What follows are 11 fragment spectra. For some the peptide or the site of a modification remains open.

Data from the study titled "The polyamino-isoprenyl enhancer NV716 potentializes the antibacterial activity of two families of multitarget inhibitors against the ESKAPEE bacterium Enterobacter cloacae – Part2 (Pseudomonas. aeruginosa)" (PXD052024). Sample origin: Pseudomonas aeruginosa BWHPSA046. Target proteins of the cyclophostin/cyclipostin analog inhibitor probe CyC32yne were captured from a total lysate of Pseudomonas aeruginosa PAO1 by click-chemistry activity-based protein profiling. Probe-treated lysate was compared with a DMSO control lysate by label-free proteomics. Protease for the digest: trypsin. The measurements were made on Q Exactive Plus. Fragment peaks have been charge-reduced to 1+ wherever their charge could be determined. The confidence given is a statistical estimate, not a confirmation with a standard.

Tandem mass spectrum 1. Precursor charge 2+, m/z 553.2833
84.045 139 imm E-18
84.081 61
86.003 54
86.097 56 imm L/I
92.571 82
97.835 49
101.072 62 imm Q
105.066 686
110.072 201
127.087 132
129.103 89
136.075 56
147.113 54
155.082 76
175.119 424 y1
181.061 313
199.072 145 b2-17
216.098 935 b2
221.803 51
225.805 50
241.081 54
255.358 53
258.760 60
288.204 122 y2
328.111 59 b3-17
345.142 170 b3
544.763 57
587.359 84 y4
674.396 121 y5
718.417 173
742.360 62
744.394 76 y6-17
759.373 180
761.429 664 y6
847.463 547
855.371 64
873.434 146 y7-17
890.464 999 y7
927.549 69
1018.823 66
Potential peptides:
- SQESSQK(carb)LR | 90%
Modified residues: carbamylation on K7
Precursor error: -0.3 ppm
Organism: Pseudomonas aeruginosa
Order taken from the database: S1-Q2, Q6-K7

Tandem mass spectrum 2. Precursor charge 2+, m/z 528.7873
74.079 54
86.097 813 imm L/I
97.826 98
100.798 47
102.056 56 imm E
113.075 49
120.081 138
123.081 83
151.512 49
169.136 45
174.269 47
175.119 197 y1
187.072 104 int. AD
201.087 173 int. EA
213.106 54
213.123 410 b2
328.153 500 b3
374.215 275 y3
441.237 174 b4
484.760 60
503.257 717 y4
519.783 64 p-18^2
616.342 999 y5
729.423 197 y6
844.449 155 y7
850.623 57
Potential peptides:
- (fo)-LADLLEAQR | 90%
Modified residues: formylation on the N-terminus
Precursor error: -1.0 ppm
Order taken from the database: L1-A2, A7-Q8

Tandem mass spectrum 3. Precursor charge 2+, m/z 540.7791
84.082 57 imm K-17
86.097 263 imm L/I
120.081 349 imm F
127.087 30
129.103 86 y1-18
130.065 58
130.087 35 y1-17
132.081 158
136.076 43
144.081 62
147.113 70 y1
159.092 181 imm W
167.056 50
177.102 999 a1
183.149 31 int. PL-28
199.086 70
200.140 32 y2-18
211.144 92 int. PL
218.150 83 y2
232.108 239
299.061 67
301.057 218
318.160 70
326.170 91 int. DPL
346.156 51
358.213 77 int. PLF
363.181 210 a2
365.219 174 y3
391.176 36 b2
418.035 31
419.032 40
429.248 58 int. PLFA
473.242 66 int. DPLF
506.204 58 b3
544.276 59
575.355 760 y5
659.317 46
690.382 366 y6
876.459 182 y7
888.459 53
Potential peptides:
- (cam)-FWDPLFAK | 85%
Modified residues: carbamidomethylation on the N-terminus
Precursor error: -0.3 ppm
Organism: Pseudomonas aeruginosa
Order taken from the database: P4-L5

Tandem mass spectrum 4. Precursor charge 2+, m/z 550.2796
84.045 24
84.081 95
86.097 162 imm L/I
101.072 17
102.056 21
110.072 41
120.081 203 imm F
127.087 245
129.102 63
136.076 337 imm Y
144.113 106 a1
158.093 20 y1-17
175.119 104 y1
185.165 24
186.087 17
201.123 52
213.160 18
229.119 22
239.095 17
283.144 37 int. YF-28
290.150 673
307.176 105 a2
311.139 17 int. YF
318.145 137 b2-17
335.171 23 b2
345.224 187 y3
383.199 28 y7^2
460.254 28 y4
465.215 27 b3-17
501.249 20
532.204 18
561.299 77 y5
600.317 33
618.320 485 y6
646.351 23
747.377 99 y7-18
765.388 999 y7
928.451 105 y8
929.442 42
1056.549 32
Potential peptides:
- K(carb)YFGTDGIR | 90%
Modified residues: carbamylation on K1
Precursor error: -1.1 ppm
Organism: Pseudomonas aeruginosa
Order taken from the database: G7-I8

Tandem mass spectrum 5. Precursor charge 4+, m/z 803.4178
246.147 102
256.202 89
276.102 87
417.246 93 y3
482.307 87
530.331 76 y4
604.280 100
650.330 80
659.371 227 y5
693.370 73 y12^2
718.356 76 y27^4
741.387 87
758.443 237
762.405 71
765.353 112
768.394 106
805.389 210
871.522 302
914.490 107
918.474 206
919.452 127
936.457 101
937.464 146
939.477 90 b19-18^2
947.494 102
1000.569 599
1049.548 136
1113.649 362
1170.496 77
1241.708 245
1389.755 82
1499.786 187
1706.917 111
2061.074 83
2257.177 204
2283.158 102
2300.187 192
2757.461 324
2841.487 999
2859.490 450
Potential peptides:
- LLLADGTRLDSEDPASVAAFRASHGELLER at M+1 | 60%

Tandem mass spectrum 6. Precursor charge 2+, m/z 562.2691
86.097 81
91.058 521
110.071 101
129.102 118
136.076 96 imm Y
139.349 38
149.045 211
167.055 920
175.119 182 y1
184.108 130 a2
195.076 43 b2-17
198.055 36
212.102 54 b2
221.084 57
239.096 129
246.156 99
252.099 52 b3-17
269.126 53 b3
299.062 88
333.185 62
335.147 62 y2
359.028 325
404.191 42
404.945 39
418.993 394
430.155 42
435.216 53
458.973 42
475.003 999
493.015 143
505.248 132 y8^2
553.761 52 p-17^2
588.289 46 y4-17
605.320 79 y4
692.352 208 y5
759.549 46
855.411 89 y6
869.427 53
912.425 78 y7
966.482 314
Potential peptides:
- NPGYSVK(carb)C(cam)R | 85%
Modified residues: carbamylation on K7 and carbamidomethylation on C8
Precursor error: -0.3 ppm
Order taken from the database: V6-K7

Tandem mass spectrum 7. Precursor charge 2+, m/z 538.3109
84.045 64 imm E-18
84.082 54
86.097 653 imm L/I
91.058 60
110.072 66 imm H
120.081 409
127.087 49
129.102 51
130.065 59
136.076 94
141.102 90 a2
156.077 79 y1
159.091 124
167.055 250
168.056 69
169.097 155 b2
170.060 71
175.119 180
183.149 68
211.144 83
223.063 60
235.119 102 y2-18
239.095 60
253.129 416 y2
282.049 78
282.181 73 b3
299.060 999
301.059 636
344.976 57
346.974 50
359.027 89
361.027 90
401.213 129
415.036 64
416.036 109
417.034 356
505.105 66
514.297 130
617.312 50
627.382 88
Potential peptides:
- APLVSEIIPH | 35%

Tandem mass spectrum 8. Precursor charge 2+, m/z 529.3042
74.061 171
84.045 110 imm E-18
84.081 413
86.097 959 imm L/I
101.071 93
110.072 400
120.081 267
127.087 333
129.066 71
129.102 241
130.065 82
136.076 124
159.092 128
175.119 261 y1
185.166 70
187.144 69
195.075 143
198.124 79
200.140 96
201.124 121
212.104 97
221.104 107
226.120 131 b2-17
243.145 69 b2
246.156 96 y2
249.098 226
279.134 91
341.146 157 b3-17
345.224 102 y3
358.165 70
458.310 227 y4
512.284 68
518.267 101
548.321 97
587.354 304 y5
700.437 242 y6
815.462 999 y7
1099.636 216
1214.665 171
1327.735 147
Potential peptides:
- AK(carb)DLEIVAR | 75%
- (carb)-AKDLEIVAR | 15%
Positional isomers that this scan does not fully resolve.

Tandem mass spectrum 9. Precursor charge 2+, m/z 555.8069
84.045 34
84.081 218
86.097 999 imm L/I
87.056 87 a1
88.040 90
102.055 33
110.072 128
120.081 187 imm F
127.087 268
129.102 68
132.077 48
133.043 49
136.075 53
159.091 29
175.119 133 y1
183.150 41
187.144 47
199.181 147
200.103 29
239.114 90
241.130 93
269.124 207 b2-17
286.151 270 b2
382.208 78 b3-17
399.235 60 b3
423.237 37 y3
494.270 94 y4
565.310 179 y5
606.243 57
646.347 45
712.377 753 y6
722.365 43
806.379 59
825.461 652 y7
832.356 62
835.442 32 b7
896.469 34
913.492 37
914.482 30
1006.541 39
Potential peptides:
- NK(carb)IFAAFTR | 75%
- (carb)-NKIFAAFTR | 10%
Positional isomers that this scan does not fully resolve.
Organism: Pseudomonas aeruginosa

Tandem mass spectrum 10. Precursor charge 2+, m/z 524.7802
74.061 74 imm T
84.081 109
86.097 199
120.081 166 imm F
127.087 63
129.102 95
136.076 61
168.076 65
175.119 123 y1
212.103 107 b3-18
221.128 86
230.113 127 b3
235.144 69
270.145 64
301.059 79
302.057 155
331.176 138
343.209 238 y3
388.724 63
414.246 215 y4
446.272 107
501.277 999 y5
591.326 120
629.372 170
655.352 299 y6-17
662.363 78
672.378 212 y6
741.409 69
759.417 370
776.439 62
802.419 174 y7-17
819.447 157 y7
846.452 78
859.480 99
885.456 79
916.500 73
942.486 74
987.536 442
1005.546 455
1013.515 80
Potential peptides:
- AGTFK(carb)SAPAR | 90%
Modified residues: carbamylation on K5
Precursor error: -0.3 ppm
Organism: Pseudomonas aeruginosa
Order taken from the database: A1-T3, P8-A9

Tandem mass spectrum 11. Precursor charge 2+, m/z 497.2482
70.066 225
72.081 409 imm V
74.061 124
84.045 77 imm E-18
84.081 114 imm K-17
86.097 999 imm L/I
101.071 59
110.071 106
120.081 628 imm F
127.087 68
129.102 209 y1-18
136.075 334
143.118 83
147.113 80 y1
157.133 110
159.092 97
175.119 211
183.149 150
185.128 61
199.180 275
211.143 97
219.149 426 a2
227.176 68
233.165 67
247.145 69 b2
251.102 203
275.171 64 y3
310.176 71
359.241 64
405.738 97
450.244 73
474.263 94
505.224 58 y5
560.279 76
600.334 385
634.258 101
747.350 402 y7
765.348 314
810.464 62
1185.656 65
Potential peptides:
- FVLEDDAGK | 80%